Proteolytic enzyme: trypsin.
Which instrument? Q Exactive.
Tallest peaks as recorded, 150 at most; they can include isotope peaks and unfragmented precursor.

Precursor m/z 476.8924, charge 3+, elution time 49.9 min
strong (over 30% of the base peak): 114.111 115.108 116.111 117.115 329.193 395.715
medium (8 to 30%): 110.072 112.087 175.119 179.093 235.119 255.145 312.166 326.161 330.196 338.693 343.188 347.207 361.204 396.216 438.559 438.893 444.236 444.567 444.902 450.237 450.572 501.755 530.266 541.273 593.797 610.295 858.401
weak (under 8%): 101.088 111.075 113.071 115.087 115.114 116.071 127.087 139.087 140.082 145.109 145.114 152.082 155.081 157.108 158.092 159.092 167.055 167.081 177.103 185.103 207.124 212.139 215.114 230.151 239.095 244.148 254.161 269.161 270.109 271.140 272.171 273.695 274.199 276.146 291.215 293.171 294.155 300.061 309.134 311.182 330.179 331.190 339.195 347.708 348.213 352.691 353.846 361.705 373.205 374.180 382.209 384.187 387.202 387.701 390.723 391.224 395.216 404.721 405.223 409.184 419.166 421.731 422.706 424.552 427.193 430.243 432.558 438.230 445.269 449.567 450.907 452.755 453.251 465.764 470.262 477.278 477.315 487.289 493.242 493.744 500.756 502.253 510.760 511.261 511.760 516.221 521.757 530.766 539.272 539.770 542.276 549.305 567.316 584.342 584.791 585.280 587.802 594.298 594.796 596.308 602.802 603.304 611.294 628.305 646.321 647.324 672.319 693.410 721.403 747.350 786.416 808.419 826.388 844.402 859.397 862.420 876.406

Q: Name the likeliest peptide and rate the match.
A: (+144.10)-WRPHS(+79.97)PDGPR (confidence 0.99)

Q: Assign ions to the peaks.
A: 175.119 y1+, 272.171 y2+, 329.193 y3+, 541.273 y5+, 271.140 y5++, 331.190 b1+, 487.289 b2+, 244.148 b2++, 584.342 b3+, 721.403 b4+, 361.204 b4++, 157.108 y1-H2O+, 158.092 y1-NH3+, 254.161 y2-H2O+, 255.145 y2-NH3+, 311.182 y3-H2O+, 312.166 y3-NH3+, 427.193 y4-NH3+, 610.295 y6-H3PO4+, 747.350 y7-H3PO4+, 374.180 y7-H3PO4++, 844.402 y8-H3PO4+, 422.706 y8-H3PO4++, 500.756 y9-H3PO4++, 470.262 b2-NH3+, 567.316 b3-NH3+, 352.691 b4-NH3++, 395.715 b5-H3PO4++, 501.755 b7-H3PO4++, 530.266 b8-H3PO4++, 693.410 a4+, 444.236 p-H3PO4+++, 127.087 int. GP-CO, 155.081 int. GP, 207.124 int. PH-CO, 235.119 int. PH, 270.109 int. PDG, 110.072 imm(H), 112.087 imm(R-NH3), 159.092 imm(W), 145.109 whole tag, 114.111 reporter ion, 115.108 reporter ion, 115.114 reporter ion, 116.111 reporter ion, 117.115 reporter ion, 111.075 imm(H) iso1, 330.196 y3+ iso1, 361.705 b4++ iso1, 396.216 b5-H3PO4++ iso1, 444.567 p-H3PO4+++ iso1, 444.902 p-H3PO4+++ iso2, 502.253 b7-H3PO4++ iso1, 530.766 b8-H3PO4++ iso1, 542.276 y5+ iso1, 611.294 y6-H3PO4+ iso1

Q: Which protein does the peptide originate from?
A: GRB10-interacting GYF protein 2 (Gigyf2, Q6Y7W8), residues 233 to 242.

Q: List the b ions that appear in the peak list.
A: b1, b2, b3 and b4.